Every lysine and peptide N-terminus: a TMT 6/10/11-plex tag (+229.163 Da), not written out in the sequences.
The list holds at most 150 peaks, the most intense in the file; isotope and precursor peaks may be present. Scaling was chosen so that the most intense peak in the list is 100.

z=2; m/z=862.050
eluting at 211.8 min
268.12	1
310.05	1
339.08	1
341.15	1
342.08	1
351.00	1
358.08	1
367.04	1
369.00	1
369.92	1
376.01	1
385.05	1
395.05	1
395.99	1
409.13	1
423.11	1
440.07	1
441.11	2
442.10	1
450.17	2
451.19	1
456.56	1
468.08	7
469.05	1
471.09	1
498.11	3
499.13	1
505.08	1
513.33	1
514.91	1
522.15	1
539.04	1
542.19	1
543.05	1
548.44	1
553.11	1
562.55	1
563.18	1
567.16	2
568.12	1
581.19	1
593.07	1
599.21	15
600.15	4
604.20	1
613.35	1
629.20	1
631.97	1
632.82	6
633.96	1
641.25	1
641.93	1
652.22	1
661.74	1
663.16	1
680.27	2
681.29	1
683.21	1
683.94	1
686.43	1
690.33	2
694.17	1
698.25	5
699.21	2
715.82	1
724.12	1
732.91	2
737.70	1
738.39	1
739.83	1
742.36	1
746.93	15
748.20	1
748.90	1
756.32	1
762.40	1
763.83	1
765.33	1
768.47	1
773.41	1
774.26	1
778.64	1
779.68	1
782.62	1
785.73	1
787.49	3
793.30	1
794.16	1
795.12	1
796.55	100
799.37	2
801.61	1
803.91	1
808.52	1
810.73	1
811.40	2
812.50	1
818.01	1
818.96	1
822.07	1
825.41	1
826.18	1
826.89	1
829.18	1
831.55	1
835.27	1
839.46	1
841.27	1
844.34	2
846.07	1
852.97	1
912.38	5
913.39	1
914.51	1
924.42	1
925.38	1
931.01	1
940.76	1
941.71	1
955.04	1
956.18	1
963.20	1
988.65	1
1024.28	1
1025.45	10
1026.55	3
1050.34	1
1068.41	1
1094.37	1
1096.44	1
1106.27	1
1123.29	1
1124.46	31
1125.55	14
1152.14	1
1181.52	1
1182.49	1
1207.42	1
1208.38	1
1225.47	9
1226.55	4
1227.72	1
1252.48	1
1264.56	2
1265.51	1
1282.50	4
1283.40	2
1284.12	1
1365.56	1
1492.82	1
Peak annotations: y_5 = 498.11, y_6 = 599.21, y_7 = 698.25, y_8 = 811.40, b_6 = 799.37, b_7 = 912.38, b_8 = 1025.45, b_9 = 1124.46, b_10 = 1225.47, b_11 = 1282.50, y_5 13C = 499.13, y_6 13C = 600.15, y_7 13C = 699.21, y_8 13C = 812.50, b_7 13C = 913.39, b_8 13C = 1026.55, b_9 13C = 1125.55, b_10 13C = 1226.55, b_11 13C = 1283.40
Top candidate: QLASGLLLVTGPLVL
Reliability: high
Also possible: none
Theoretical neutral mass: 1722.0858 Da
Matched intensity: 38%
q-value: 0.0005
Species: Homo sapiens
Order not fixed by the main ion series: Q1-L6, P12-L15

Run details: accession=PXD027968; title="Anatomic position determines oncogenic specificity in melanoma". The sample material stems from Homo sapiens. Recorded for this sample: strain: WM3918; material: melanoma cells; genotype: CRKL overexpression; extract: anti-V5 immunoprecipitation; multiplexed groups: V5-tagged CRKL bait (6 replicates) and untagged CRKL control (5 replicates). Proteins were subjected to digestion with trypsin. Instrument: Orbitrap Fusion Lumos, CID. Fragment masses are of low resolution, good to about 0.5 m/z.